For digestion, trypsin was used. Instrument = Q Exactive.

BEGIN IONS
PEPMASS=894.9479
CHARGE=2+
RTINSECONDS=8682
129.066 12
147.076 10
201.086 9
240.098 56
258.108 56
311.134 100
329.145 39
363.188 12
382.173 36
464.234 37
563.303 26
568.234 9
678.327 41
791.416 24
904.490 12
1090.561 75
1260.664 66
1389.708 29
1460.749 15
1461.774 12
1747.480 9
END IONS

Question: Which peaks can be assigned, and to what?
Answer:
* 363.19 = y3
* 464.23 = y4
* 563.30 = y5
* 678.33 = y6
* 791.42 = y7
* 904.49 = y8
* 1090.56 = y10
* 1260.66 = y12
* 1389.71 = y13
* 1460.75 = y14
* 258.11 = b2
* 329.15 = b3
* 240.10 = b2-H2O
* 311.13 = b3-H2O
* 382.17 = b4-H2O
* 568.23 = b6-H2O
* 201.09 = AE internal

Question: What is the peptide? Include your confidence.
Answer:
  EQAAEGLGELIDVTSEK, 99%

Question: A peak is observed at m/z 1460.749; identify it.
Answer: Ion: y14. m/z: 1460.749. Corresponds to the last 14 residues (AEGLGELIDVTSEK), charge 1+.

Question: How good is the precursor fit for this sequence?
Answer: Theoretical m/z = 894.9467, thus error = +1.3 ppm.